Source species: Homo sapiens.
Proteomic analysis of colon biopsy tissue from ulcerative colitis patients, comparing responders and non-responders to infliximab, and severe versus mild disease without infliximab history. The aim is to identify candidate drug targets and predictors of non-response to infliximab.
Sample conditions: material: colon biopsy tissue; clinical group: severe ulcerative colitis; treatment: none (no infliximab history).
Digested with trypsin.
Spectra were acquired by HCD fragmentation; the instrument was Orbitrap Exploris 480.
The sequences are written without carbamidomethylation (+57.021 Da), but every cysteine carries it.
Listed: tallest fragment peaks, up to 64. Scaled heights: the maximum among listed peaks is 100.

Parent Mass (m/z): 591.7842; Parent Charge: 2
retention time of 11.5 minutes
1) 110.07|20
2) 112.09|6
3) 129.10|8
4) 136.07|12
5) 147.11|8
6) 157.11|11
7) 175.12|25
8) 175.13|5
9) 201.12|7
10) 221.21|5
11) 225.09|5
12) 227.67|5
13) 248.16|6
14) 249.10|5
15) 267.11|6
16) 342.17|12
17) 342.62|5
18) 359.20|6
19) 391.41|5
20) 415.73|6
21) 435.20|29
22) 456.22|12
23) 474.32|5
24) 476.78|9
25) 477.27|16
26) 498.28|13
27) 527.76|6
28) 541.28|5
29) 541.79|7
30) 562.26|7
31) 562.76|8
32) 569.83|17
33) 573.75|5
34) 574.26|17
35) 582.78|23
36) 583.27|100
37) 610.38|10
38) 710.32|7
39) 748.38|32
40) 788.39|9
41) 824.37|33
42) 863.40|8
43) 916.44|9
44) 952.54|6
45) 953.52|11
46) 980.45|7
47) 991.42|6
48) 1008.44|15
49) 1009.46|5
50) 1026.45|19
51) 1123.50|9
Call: RYDFQNPSR
Probability: 99%
Next best: none
Molecular formula: C51H75N17O16 | Mass error: -3.3 ppm | Share of listed intensity explained: 57% | Bond coverage: 6 of 8 | Protein: SWI/SNF complex subunit SMARCC2 (SMARCC2, Q8TAQ2) | Observed mass: 1181.554 Da | Order taken from the database: F4-Q5, P7-S8
Ions assigned: y1 +R at 175.12, y3 +PS at 359.20, y6 +FQN at 748.38, y7 +D at 863.40, y8 +Y at 1026.45, b3 +RYD at 435.20, b5 +FQ at 710.32, b6 +N at 824.37, b8 +PS at 1008.44, y1-H2O at 157.11, y3-NH3 at 342.17, y4-NH3 at 456.22, b8-NH3 at 991.42, a8 at 980.45, prec-H2O²⁺ at 582.78, prec-NH3²⁺ at 583.27, Imm-R-NH3 at 112.09, Imm-Y at 136.07